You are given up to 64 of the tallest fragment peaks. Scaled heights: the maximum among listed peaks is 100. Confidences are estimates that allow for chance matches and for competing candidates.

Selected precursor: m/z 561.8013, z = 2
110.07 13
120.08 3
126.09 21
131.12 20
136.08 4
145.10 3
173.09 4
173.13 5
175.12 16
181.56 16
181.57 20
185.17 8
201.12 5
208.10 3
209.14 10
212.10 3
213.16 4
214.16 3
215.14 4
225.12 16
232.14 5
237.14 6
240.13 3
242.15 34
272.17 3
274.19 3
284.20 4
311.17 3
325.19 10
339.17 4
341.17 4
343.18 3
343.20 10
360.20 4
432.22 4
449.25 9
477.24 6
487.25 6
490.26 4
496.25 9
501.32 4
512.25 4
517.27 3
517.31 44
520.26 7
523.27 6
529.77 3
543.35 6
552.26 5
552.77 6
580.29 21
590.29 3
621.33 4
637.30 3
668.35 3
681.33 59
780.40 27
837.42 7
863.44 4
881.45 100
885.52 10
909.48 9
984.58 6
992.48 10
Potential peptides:
1. LQTVTGYQGR (0.99)
Modified residues: none | Intensity explained: 53% | Source protein: Polyamine oxidase FMS1 (FMS1, P50264) | Residues: 48-57 | Precursor neutral mass: 1121.588 Da
Explained peaks:
110.07 13 ?
120.08 3 ?
126.09 21 ?
131.12 20 ?
136.08 4 immonium Y
145.10 3 ?
173.09 4 ?
173.13 5 int TV-CO
175.12 16 y1
181.56 16 ?
181.57 20 ?
185.17 8 ?
201.12 5 int TV
208.10 3 ?
209.14 10 ?
212.10 3 ?
213.16 4 ?
214.16 3 a2
215.14 4 ?
225.12 16 b2-NH3
232.14 5 y2
237.14 6 ?
240.13 3 ?
242.15 34 b2
272.17 3 ?
274.19 3 ?
284.20 4 ?
311.17 3 ?
325.19 10 b3-H2O
339.17 4 ?
341.17 4 y6(2+)
343.18 3 y3-NH3
343.20 10 b3
360.20 4 y3
432.22 4 y8-H2O(2+)
449.25 9 ?
477.24 6 ?
487.25 6 ?
490.26 4 ?
496.25 9 y9-H2O(2+)
501.32 4 ?
512.25 4 ?
517.27 3 ?
517.31 44 ?
520.26 7 ?
523.27 6 y4
529.77 3 ?
543.35 6 ?
552.26 5 ?
552.77 6 ?
580.29 21 y5
590.29 3 ?
621.33 4 ?
637.30 3 ?
668.35 3 ?
681.33 59 y6
780.40 27 y7
837.42 7 ?
863.44 4 y8-H2O
881.45 100 y8
885.52 10 ?
909.48 9 ?
984.58 6 ?
992.48 10 y9-NH3

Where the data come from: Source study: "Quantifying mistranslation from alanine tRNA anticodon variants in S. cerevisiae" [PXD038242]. The sample originates from Saccharomyces cerevisiae. Recorded for this sample: material: cells; medium: medium lacking leucine and uracil. Cleaved with trypsin. Instrument used: Orbitrap Eclipse. Fragmentation used: HCD.